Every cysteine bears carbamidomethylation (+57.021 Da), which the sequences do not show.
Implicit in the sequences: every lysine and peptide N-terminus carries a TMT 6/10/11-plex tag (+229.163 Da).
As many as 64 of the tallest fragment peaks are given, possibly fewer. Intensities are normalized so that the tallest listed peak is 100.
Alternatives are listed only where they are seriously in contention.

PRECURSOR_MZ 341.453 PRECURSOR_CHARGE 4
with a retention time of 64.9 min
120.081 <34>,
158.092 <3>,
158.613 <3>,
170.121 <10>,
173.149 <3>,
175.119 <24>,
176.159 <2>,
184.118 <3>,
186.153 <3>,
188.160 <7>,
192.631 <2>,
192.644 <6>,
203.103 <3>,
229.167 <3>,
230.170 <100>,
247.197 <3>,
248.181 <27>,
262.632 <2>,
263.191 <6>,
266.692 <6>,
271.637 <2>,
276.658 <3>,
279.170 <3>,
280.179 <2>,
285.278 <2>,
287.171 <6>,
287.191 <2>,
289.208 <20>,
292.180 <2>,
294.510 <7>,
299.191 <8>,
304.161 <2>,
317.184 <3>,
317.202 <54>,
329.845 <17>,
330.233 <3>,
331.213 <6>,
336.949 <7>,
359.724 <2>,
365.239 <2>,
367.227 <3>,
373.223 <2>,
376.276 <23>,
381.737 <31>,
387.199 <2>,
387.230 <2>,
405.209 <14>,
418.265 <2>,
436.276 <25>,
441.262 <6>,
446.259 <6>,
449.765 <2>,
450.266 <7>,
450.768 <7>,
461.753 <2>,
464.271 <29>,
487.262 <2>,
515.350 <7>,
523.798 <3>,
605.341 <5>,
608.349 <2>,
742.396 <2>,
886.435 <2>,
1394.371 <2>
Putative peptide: SFHTERK, 99%
Matched intensity: 66%
Backbone bonds with an ion: 6 of 6
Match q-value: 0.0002
Taxon: Homo sapiens
Measured neutral mass: 1361.783 Da
Assigned peaks: 376.276 is y1, 266.692 is y2++, 331.213 is y3++, 381.737 is y4++, 450.266 is y5++, 523.798 is y6++, 317.202 is b1, 464.271 is b2, 329.845 is b6+++, 515.350 is y2-NH3, 373.223 is y4-NH3++, 441.262 is y5-H2O++, 446.259 is b2-H2O, 289.208 is a1, 436.276 is a2, 336.949 is parent-H2O++++, 387.199 is int(TER), 120.081 is imm. F, 230.170 is intact tag, 450.768 is y5++ 13C

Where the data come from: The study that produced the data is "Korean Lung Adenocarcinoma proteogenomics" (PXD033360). The analysed material came from Homo sapiens. Protease: trypsin. Precursors were fragmented using HCD; instrument: Q Exactive.